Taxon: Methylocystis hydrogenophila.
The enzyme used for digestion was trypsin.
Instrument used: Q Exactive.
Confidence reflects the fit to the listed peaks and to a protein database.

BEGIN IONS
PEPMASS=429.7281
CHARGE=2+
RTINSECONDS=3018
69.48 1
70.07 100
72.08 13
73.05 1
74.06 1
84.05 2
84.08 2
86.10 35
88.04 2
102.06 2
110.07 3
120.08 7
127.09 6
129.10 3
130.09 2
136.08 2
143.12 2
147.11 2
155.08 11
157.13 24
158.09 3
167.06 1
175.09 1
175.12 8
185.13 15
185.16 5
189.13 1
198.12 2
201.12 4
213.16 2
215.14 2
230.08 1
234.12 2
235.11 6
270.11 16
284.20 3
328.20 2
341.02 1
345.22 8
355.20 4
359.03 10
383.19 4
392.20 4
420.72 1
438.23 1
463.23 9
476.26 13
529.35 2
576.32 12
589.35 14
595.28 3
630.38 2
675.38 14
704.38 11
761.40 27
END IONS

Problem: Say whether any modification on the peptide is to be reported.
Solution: No modification to report.

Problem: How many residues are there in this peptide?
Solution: 8 residues.

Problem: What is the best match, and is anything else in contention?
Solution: PGDLMGLR
Assignment confidence: 99%
Runners-up: none

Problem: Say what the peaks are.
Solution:
* 175.12 = y(1)
* 345.22 = y(3)
* 476.26 = y(4)
* 589.35 = y(5)
* 704.38 = y(6)
* 761.40 = y(7)
* 155.08 = b(2)
* 270.11 = b(3)
* 383.19 = b(4)
* 158.09 = y(1)-NH3
* 328.20 = y(3)-NH3
* 127.09 = a(2)
* 355.20 = a(4)
* 420.72 = precursor-H2O²⁺
* 70.07 = imm. P
* 86.10 = imm. L/I
* 88.04 = imm. D

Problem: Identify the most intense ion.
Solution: At m/z 70.07: imm. P, corresponding to the immonium ion of proline.